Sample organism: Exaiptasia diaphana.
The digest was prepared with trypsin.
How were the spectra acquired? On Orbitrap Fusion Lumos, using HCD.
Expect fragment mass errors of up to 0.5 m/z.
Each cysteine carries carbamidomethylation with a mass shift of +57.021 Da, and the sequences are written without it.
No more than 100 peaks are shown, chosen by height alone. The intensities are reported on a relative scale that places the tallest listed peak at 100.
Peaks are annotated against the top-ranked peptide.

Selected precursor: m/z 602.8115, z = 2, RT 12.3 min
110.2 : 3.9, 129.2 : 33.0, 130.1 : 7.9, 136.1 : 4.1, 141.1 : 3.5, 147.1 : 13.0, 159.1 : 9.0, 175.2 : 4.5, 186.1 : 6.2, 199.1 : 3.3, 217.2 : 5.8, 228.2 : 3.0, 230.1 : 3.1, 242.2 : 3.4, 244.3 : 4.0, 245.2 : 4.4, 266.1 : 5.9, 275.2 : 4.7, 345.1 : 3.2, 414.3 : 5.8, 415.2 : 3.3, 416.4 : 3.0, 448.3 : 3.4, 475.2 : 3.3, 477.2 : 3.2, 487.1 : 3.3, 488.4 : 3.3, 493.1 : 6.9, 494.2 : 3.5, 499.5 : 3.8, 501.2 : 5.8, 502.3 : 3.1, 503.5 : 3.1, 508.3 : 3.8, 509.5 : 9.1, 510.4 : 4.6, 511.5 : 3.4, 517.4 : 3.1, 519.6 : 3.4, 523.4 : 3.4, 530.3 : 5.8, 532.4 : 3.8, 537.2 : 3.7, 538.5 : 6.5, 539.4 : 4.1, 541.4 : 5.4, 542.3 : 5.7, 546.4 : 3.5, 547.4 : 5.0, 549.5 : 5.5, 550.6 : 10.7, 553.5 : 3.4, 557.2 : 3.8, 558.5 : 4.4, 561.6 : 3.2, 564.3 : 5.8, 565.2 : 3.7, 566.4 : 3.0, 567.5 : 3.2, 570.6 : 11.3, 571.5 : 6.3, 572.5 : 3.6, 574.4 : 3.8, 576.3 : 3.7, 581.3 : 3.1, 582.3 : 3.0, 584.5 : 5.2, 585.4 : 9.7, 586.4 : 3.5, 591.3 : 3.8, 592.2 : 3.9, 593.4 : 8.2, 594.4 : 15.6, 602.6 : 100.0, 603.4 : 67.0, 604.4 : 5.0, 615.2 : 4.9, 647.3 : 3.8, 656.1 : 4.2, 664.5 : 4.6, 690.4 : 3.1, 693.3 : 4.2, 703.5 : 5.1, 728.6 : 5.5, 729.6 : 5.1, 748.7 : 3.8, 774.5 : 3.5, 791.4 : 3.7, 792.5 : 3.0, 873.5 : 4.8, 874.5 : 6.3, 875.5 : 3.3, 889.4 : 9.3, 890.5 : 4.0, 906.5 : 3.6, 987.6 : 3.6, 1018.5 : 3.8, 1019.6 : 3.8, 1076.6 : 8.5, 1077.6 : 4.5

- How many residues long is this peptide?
  The peptide has 11 residues.

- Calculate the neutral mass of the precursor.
  1203.608 Da; that is (m/z − 1.00728) times 2.

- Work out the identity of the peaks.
  y1 +K = 147.1, y4 +DNT = 477.2, y5 +N = 591.3, y6 +V = 690.4, y7 +T = 791.4, y8 +D = 906.5, y10 +GL = 1076.6, b2 +KG = 186.1, b4 +LD = 414.3, y1-18 = 129.2, y10 isotope = 1077.6

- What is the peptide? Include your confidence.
  * KGLDTVNDNTK, near certain, 99%

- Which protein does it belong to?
  EF-hand domain-containing protein (A0A913XSX5), residues 80 to 90.

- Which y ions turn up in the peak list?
  y1, y4, y5, y6, y7, y8 and y10.

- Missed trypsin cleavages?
  1, on the C-terminal side of K1.